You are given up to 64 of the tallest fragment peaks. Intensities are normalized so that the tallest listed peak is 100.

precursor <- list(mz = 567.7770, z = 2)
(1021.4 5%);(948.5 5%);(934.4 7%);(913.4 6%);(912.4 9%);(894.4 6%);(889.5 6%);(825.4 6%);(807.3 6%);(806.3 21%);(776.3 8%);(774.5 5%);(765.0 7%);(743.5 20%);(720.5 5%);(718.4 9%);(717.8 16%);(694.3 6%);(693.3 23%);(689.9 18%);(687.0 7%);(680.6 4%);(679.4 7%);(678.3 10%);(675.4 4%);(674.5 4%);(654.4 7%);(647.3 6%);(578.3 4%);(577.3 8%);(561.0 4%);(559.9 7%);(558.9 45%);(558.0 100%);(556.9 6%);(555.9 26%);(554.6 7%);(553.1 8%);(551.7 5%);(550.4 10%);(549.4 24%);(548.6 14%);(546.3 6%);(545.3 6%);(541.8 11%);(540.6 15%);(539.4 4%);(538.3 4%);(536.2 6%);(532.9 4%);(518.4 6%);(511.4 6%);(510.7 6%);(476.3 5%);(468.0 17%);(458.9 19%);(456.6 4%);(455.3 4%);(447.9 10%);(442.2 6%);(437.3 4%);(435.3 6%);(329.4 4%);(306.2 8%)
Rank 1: ISQLEEEMR (very strong, 99%)
Chemical formula: C46H79N13O18S | Bonds covered: 6 of 8 | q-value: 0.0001 | Order taken from the database: M8-R9
Ions assigned:
mz,ion
306.2,y2
329.4,b3
435.3,y3
442.2,b4
458.9,y7-H2O^2
468.0,y7^2
546.3,y4-H2O
675.4,y5-H2O
693.3,y5
694.3,y5 M+1
806.3,y6
807.3,y6 M+1
934.4,y7
1021.4,y8

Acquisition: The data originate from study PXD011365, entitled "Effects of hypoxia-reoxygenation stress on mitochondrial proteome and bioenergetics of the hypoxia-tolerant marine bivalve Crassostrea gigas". Biological source: Magallana gigas. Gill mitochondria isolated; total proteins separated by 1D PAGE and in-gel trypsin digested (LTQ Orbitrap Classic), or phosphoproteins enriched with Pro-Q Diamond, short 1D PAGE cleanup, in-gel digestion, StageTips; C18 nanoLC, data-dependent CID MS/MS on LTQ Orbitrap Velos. Conditions of this sample: material: gill mitochondria; extract: phosphoprotein-enriched mitochondrial proteins. The proteins were cleaved with trypsin. Low-resolution MS/MS; allow 0.5 m/z on fragment masses.